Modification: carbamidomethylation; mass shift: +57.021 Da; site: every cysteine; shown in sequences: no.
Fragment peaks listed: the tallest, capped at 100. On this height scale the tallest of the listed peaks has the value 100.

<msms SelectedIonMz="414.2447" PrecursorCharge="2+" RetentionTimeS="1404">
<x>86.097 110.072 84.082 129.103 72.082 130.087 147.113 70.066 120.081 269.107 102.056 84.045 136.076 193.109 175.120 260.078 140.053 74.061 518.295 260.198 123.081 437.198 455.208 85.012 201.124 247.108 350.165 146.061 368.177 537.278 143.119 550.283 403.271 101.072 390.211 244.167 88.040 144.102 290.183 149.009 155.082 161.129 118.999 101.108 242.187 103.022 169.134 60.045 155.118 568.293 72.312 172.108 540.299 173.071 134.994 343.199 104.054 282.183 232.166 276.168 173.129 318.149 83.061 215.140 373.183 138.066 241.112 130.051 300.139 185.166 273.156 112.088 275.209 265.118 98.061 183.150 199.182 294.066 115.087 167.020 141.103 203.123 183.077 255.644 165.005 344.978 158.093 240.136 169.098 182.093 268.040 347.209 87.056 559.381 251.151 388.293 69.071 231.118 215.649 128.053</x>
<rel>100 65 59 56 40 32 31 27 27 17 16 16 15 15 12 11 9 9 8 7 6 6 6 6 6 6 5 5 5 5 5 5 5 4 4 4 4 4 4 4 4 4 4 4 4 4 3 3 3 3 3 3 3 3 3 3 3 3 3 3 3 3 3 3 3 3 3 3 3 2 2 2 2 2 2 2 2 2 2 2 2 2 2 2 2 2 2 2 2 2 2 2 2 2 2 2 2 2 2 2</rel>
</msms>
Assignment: HMVSLLK [0.99]
Formula: C37H66N10O9S
Intensity explained: 56%
Cleavages seen: 5 of 6
Order not fixed by the main ion series: H1-M2
Annotation: y1 +K = 147.11 | y2 +L = 260.20 | y5 +VSL = 559.38 | b2 +HM = 269.11 | b3 +V = 368.18 | b4 +S = 455.21 | b5 +L = 568.29 | y1-H2O = 129.10 | y1-NH3 = 130.09 | y2-H2O = 242.19 | b3-H2O = 350.17 | b4-H2O = 437.20 | b5-H2O = 550.28 | a2 = 241.11 | a5 = 540.30 | MVS-H2O internal = 300.14 | MVS internal = 318.15 | imm(S) = 60.05 | imm(V) = 72.08 | imm(K-NH3) = 84.08 | imm(L/I) = 86.10 | imm(K) = 101.11 | imm(M) = 104.05 | imm(H) = 110.07

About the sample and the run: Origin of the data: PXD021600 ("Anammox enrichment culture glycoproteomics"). The study covers Candidatus Kuenenia stuttgartensis and Candidatus Brocadia sapporoensis. The study characterises the surface-layer protein glycosylation of anammox bacteria, mainly Ca. Kuenenia stuttgartiensis, using a new untargeted glycoproteomics approach that bins glycan masses from high-resolution shotgun proteomics data. Enrichment culture biomass and a gel-isolated putative surface-layer protein of Ca. Brocadia sapporoensis were analysed. The protease here was trypsin. The instrument in this experiment was Q Exactive; ions were fragmented by HCD.